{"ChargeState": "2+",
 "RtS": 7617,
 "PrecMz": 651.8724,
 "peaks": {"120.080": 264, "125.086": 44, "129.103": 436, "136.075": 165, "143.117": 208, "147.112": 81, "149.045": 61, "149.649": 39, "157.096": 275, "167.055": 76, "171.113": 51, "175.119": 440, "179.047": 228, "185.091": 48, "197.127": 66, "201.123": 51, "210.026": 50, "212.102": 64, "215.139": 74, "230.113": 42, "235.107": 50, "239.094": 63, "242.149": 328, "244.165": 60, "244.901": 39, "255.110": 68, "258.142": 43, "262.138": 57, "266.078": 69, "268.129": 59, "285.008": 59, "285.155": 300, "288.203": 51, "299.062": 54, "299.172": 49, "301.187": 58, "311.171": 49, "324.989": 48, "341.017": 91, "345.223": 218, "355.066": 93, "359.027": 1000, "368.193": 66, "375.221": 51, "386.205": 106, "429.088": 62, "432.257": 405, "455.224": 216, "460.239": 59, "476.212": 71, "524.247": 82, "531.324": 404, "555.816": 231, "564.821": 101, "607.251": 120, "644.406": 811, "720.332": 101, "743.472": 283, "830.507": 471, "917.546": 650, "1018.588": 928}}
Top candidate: [Carbamyl]-LQTSSVLVSGLR
Probability correct: 0.90
Modifications: carbamylation on the N-terminus
Elemental formula: C55H99N17O19
Monoisotopic mass: 1301.7303 Da
Mass error: -0.1 ppm
Cleavages seen: 11 of 11
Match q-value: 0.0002
Source protein: Ubiquitin-like modifier-activating enzyme 1 (UBA1, P22314)
Position in protein: 70-81
Observed mass: 1301.730 Da
Peaks accounted for: y1 at 175.119; y2 at 288.203; y3 at 345.223; y4 at 432.257; y5 at 531.324; y6 at 644.406; y7 at 743.472; y8 at 830.507; y9 at 917.546; y10 at 1018.588; b1 at 157.096; b2 at 285.155; b3 at 386.205; y11-H2O²⁺ at 564.821; b2-NH3 at 268.129; b3-H2O at 368.193; b4-H2O at 455.224; a1 at 129.103; internal GL-CO at 143.117; internal GL at 171.113; internal QT-H2O at 212.102; internal QT at 230.113; internal SGL at 258.142

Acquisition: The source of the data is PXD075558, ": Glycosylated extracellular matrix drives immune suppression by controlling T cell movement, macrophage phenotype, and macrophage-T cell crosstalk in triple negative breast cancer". In terms of species, the sample is from Homo sapiens. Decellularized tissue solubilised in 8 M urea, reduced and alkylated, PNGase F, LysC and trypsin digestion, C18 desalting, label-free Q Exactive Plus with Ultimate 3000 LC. enzyme=trypsin.